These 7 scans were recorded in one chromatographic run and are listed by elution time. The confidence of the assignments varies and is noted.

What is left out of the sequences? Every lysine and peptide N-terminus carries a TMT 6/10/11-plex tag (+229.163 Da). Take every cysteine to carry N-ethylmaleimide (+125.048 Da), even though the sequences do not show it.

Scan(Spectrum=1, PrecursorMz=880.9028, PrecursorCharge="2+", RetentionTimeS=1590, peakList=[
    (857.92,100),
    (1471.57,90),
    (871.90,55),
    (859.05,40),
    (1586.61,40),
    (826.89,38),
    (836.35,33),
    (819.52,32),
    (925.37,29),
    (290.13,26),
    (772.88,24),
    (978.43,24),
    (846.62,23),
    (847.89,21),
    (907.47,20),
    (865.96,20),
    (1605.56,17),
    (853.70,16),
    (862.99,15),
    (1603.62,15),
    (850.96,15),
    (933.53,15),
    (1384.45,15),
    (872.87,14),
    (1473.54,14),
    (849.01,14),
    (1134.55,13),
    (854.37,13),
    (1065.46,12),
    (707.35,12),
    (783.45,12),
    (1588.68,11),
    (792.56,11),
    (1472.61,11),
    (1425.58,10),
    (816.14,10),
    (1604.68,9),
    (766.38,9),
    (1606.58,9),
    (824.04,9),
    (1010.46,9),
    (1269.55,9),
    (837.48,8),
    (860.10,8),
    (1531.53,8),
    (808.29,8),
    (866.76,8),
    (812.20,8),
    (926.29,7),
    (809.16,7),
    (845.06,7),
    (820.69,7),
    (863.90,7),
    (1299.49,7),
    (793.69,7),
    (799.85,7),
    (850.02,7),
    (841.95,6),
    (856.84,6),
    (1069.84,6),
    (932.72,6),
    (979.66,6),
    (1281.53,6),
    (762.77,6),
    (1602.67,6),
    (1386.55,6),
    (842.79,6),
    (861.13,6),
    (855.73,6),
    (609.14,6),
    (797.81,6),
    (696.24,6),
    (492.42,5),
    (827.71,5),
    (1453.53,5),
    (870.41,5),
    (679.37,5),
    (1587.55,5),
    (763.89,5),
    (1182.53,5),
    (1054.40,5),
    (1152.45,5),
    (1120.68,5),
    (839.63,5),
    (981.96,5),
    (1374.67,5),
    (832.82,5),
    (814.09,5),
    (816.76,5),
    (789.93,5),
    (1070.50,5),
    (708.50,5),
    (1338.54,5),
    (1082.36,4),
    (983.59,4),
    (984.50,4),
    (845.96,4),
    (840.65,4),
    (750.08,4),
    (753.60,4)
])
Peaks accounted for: [(290.13, "y2"), (609.14, "y5"), (679.37, "a4"), (696.24, "y6"), (707.35, "b4"), (708.50, "b4 iso1"), (808.29, "a5"), (836.35, "b5"), (837.48, "b5 iso1"), (854.37, "y8"), (871.90, "precursor-H2O^2"), (907.47, "b6"), (925.37, "y9"), (926.29, "y9 iso1"), (978.43, "b7"), (1054.40, "y10"), (1065.46, "b8"), (1134.55, "b9-H2O"), (1152.45, "b9"), (1182.53, "y11"), (1269.55, "y12"), (1281.53, "b10-H2O"), (1299.49, "b10"), (1338.54, "b11-H2O"), (1384.45, "y13"), (1453.53, "b12-H2O"), (1471.57, "b12"), (1472.61, "b12 iso1"), (1586.61, "b13"), (1587.55, "b13 iso1")]
Proposed sequence: FS[+27.9949]SQEAASSFGDDR
Probability correct: 85%
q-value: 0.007; Order not fixed by the main ion series: G11-D12

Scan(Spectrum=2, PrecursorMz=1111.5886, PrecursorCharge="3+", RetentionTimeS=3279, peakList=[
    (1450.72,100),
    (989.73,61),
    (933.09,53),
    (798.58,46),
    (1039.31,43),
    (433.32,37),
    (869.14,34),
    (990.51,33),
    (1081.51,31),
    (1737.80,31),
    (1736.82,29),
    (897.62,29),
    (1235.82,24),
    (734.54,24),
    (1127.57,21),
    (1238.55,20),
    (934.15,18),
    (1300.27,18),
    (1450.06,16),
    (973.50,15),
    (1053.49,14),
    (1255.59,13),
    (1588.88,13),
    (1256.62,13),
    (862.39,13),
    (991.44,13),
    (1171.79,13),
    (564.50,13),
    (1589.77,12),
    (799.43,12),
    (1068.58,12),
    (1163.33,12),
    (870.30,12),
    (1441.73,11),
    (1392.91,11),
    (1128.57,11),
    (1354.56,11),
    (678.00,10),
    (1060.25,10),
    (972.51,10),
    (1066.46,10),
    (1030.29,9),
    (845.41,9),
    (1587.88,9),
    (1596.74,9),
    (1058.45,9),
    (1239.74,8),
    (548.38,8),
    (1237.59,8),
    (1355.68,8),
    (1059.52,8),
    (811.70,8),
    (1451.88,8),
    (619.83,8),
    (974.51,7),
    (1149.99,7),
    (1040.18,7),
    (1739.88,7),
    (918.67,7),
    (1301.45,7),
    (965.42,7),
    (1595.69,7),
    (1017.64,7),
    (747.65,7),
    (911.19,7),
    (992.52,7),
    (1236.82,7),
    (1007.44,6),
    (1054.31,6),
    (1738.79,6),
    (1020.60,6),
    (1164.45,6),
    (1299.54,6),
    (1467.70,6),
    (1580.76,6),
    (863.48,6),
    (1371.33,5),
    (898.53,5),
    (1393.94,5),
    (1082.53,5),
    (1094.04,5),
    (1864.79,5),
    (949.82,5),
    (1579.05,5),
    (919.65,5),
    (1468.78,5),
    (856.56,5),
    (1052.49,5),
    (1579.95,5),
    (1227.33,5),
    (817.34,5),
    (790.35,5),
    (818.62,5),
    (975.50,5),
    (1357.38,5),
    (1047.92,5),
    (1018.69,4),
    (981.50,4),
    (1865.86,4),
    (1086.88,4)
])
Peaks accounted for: [(433.32, "y2"), (548.38, "y3"), (564.50, "y7^2"), (678.00, "y9^2"), (734.54, "y4 or y10^2"), (798.58, "y12^2"), (845.41, "y5-NH3"), (862.39, "y5"), (863.48, "y5 iso1"), (869.14, "b10^2"), (897.62, "b11^2"), (918.67, "b4"), (919.65, "b4 iso1"), (933.09, "b12^2"), (972.51, "y6-H2O"), (973.50, "y6-NH3"), (974.51, "y6-NH3 iso1"), (989.73, "b13^2"), (990.51, "y6"), (991.44, "y6 iso1"), (1017.64, "b5"), (1018.69, "b5 iso1"), (1030.29, "b14-H2O^2"), (1039.31, "b14^2"), (1094.04, "b15-H2O^2"), (1127.57, "y7"), (1128.57, "y7 iso1"), (1171.79, "b16^2"), (1235.82, "b17^2"), (1237.59, "y8-H2O"), (1238.55, "y8-NH3"), (1239.74, "y8-NH3 iso1"), (1255.59, "y8"), (1256.62, "y8 iso1"), (1354.56, "y9"), (1355.68, "y9 iso1"), (1392.91, "b19^2"), (1450.06, "b20^2"), (1467.70, "y10"), (1468.78, "y10 iso1"), (1595.69, "y12"), (1736.82, "b10"), (1737.80, "b10 iso1"), (1864.79, "b12"), (1865.86, "b12 iso1")]
Proposed sequence: KTETVCTFQDGALVQHQQWDGK picked at isotope +1
Probability correct: 95%
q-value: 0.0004; Order not fixed by the main ion series: K1-T4, C6-D10, Q18-W19, G21-K22

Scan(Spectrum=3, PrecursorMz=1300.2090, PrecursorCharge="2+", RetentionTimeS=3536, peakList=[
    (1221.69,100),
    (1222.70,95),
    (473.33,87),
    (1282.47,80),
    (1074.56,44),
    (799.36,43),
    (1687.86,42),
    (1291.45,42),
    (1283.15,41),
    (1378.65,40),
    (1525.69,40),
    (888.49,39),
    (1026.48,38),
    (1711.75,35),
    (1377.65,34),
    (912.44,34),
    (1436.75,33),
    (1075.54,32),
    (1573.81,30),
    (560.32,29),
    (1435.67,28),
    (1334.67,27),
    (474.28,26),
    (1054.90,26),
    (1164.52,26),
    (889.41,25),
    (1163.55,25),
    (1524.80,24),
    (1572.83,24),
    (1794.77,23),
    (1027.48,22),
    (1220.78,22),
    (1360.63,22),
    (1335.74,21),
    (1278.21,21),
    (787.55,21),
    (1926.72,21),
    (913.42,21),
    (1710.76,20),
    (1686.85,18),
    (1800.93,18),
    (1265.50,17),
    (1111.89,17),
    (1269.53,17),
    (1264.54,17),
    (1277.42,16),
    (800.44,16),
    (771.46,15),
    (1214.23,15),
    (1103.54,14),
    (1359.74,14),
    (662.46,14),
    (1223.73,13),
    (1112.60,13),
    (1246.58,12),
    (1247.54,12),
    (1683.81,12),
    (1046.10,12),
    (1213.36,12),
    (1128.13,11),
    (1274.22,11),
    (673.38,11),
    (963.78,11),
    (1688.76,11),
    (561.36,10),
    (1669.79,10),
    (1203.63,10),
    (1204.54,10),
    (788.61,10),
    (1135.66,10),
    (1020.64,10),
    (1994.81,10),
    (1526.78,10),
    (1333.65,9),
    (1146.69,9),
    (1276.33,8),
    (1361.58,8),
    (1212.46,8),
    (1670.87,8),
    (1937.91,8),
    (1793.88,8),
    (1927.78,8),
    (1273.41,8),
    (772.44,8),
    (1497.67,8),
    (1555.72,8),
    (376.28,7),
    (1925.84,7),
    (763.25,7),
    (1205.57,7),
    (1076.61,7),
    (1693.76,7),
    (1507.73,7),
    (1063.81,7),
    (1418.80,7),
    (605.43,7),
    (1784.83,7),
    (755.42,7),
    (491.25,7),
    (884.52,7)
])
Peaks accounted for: [(376.28, "y1"), (473.33, "y2"), (491.25, "b2"), (560.32, "y3"), (561.36, "y3 iso1"), (605.43, "b4"), (673.38, "y4"), (771.46, "a6 or y5-NH3"), (787.55, "y11^2"), (799.36, "b6"), (800.44, "b6 iso1"), (884.52, "a7"), (912.44, "b7"), (913.42, "b7 iso1"), (1020.64, "b16^2"), (1026.48, "b8"), (1027.48, "b8 iso1"), (1163.55, "b9"), (1246.58, "b10-H2O"), (1264.54, "b10"), (1291.45, "precursor-H2O^2"), (1335.74, "y9"), (1359.74, "b11-H2O"), (1360.63, "b11-NH3"), (1361.58, "b11-NH3 iso1"), (1377.65, "b11"), (1418.80, "y10-H2O"), (1436.75, "y10"), (1507.73, "b12-NH3"), (1524.80, "b12"), (1555.72, "y11-H2O"), (1573.81, "y11"), (1687.86, "y12"), (1688.76, "y12 iso1"), (1693.76, "b13-NH3"), (1710.76, "b13"), (1793.88, "b14-H2O"), (1794.77, "b14-NH3"), (1800.93, "y13"), (1937.91, "y14")]
Proposed sequence: FNGGGHINHTIFWTN[+0.9840]LSPK
Probability correct: 85%
Order not fixed by the main ion series: F1-N2, T14-N15

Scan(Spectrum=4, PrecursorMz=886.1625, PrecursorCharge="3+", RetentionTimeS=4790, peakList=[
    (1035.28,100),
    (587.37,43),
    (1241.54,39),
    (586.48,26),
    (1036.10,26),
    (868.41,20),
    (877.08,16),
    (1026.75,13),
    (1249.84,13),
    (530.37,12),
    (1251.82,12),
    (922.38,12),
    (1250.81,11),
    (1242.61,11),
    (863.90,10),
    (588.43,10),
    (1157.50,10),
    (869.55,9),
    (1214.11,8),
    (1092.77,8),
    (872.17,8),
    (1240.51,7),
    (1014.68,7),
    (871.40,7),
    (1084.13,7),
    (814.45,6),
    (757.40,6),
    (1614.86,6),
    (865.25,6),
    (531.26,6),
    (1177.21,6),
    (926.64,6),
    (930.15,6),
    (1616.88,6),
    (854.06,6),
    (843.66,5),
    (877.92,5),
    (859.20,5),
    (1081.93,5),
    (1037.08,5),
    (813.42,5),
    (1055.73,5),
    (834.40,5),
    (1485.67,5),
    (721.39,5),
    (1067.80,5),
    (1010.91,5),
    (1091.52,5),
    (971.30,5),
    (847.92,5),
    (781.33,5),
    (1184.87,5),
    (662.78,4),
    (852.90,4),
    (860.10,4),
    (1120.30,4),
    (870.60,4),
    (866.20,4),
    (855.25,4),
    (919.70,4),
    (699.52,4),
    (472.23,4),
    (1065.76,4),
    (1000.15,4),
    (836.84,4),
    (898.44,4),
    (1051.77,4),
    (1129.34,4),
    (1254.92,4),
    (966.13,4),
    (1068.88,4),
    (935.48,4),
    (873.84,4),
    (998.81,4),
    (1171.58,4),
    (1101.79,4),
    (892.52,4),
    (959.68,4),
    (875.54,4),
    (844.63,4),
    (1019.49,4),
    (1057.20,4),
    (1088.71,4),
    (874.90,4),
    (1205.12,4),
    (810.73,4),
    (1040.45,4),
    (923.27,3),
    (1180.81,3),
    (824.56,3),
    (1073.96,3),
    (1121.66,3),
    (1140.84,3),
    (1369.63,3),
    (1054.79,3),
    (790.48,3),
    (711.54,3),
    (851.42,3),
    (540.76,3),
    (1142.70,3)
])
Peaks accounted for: [(472.23, "b2"), (586.48, "y5"), (587.37, "b3"), (588.43, "b3 iso1"), (813.42, "b5"), (922.38, "y14^2"), (926.64, "b6"), (1026.75, "b14-H2O^2 or y16-NH3^2"), (1035.28, "y16^2"), (1040.45, "b7"), (1157.50, "y18^2"), (1241.54, "b18^2"), (1369.63, "b10")]
Proposed sequence: IEDPEINSIEDVKEGQLLR picked at isotope +1
Probability correct: 98%
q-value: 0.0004; Order not fixed by the main ion series: P4-E5, S8-E10, D11-E14, G15-L18

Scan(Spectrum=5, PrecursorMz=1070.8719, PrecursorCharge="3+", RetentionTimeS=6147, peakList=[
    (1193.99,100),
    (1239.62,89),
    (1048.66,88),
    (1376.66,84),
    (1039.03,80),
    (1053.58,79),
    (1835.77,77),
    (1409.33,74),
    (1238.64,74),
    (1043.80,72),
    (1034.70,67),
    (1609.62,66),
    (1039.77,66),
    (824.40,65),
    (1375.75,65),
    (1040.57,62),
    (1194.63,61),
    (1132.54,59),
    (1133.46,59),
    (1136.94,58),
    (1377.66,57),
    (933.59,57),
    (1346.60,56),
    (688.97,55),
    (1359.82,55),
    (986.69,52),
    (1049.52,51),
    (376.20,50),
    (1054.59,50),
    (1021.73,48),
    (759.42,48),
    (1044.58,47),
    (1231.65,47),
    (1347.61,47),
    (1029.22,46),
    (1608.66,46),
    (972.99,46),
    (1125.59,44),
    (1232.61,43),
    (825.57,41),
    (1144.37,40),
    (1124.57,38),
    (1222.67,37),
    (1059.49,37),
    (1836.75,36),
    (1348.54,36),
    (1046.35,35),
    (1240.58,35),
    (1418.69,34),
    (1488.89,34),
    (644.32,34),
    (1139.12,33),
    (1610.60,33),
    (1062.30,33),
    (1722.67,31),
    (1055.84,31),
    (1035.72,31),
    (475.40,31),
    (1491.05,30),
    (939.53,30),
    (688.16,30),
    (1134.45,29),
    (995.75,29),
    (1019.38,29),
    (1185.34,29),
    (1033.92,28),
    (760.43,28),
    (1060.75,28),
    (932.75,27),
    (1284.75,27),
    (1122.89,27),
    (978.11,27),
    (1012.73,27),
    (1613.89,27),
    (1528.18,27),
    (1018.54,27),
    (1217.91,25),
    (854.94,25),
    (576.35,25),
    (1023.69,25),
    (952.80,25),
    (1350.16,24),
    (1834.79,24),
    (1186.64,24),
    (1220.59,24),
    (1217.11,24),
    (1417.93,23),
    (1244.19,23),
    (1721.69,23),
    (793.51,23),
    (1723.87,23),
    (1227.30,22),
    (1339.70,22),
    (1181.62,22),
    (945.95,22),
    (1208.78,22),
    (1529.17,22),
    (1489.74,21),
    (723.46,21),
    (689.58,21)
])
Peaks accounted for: [(376.20, "y1"), (475.40, "y2"), (576.35, "y3"), (644.32, "b4"), (723.46, "y4"), (759.42, "b5"), (760.43, "b5 iso1"), (824.40, "y5"), (825.57, "y5 iso1"), (932.75, "y14^2"), (939.53, "y6"), (986.69, "b15^2"), (1039.77, "y16^2"), (1043.80, "b16^2"), (1053.58, "y7"), (1054.59, "y7 iso1"), (1124.57, "y8"), (1132.54, "b8"), (1193.99, "b19^2"), (1217.11, "y19-H2O^2"), (1220.59, "y9-H2O"), (1231.65, "b9"), (1232.61, "b9 iso1"), (1238.64, "y9"), (1244.19, "b20^2"), (1346.60, "b10"), (1347.61, "b10 iso1"), (1375.75, "y10"), (1417.93, "b23^2"), (1488.89, "y11"), (1489.74, "y11 iso1"), (1608.66, "b12"), (1721.69, "b13"), (1834.79, "b14")]
Proposed sequence: VLSDDEEDVDFDIIHNANDTFTVK picked at isotope +1
Probability correct: 65%
Alternatives: VLSDDEEDVDFDIIHN[+0.9840]ANDTFTVK (prob. 10%); VLSDDEEDVDFDIIHNAN[+0.9840]DTFTVK (prob. 5%)

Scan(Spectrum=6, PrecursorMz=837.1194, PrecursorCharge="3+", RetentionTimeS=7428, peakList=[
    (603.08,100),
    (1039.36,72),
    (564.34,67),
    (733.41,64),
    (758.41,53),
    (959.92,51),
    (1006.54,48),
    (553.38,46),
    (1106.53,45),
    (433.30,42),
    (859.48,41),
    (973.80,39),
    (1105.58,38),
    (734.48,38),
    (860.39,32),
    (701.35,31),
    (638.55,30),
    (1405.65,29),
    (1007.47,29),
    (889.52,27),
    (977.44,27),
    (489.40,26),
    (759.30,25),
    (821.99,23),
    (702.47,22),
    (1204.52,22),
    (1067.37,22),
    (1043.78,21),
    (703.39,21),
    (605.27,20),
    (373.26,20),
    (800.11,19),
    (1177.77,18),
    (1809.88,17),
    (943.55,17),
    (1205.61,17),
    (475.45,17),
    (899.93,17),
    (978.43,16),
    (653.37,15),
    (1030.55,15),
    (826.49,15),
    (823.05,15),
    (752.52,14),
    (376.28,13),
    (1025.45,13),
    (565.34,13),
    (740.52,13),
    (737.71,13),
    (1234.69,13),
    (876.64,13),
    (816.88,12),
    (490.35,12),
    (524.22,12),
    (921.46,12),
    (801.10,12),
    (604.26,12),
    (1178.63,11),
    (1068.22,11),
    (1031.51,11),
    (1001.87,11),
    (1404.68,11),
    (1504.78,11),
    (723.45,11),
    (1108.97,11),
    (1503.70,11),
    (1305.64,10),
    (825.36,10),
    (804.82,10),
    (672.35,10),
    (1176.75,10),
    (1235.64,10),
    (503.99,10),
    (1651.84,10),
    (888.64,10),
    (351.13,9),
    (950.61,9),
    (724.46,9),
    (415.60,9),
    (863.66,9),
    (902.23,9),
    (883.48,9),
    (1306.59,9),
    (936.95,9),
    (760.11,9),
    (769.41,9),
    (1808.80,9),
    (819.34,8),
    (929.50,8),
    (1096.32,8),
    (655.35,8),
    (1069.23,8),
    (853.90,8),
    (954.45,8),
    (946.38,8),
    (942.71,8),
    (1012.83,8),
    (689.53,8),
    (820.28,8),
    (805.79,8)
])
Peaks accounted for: [(376.28, "y1"), (433.30, "y2"), (503.99, "y7^2"), (553.38, "y8^2 or b7^2"), (564.34, "y3"), (565.34, "y3 iso1"), (603.08, "b8^2"), (605.27, "b3"), (638.55, "b9^2"), (653.37, "y10^2"), (701.35, "y4"), (733.41, "b4"), (734.48, "b4 iso1"), (752.52, "b11^2"), (758.41, "y5"), (759.30, "y5 iso1"), (859.48, "y6"), (876.64, "b13^2"), (973.80, "b15^2"), (977.44, "b6"), (978.43, "b6 iso1"), (1006.54, "y7"), (1007.47, "y7 iso1"), (1039.36, "b16^2"), (1067.37, "y17^2 or b17^2"), (1105.58, "y8 or b7"), (1234.69, "y9"), (1235.64, "y9 iso1"), (1305.64, "y10"), (1306.59, "y10 iso1"), (1404.68, "y11 or b10")]
Proposed sequence: FLS[+27.9949]QPFQVAEVFTGHMGK
Probability correct: 90%
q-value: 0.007; Order not fixed by the main ion series: F1-S3, P5-F6, Q7-V8, E10-V11

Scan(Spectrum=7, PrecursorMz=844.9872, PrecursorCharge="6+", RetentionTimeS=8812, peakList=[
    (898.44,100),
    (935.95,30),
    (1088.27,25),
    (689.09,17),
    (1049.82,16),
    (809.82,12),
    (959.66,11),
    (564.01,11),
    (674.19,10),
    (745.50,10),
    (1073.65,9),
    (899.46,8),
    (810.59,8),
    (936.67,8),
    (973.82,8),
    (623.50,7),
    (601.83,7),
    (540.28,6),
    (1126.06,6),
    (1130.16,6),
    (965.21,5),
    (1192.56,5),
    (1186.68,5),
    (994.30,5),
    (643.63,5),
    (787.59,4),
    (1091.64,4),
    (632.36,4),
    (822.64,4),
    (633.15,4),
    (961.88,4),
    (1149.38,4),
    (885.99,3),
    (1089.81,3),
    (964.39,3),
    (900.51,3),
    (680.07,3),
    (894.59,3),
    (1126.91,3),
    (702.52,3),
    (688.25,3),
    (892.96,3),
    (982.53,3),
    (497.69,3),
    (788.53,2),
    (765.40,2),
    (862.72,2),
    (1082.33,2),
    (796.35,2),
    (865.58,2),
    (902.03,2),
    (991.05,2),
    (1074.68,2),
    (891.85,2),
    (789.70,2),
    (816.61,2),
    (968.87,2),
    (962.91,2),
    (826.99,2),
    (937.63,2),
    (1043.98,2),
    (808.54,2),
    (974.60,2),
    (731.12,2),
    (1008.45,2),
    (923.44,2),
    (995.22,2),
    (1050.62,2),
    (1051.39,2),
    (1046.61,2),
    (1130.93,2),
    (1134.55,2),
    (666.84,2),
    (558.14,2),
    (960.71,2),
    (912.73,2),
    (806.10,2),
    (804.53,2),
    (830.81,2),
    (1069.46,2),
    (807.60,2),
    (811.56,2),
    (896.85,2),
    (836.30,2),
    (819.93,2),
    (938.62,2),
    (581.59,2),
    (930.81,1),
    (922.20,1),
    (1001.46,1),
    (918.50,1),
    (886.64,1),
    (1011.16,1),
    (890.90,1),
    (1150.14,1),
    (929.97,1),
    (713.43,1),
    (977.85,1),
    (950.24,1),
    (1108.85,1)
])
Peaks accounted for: [(689.09, "b10^2"), (702.52, "b2"), (745.50, "b11^2"), (809.82, "b12^2"), (898.44, "y19^3"), (935.95, "y20^3 or b22-H2O^3"), (959.66, "b15^2"), (1049.82, "y22^3"), (1073.65, "b16^2 or y7-H2O"), (1088.27, "y23^3"), (1091.64, "y7")]
Proposed sequence: KDGSASGTTLLEALDCILPPTRPTDKPLRLPLQDVYK picked at isotope +1
Probability correct: 90%
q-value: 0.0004; Order not fixed by the main ion series: K1-D2, G3-L10, A13-L14, C16-L18, P19-L30, P31-K37

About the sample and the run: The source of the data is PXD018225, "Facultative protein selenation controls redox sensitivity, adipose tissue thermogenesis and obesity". Organism of origin: Mus musculus. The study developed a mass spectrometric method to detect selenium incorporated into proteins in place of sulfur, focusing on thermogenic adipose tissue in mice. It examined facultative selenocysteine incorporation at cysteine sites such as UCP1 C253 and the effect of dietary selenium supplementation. The protease used was trypsin. The instrument in this experiment was LTQ Orbitrap Velos; ions were fragmented by CID. Fragment m/z values are accurate only to about 0.5.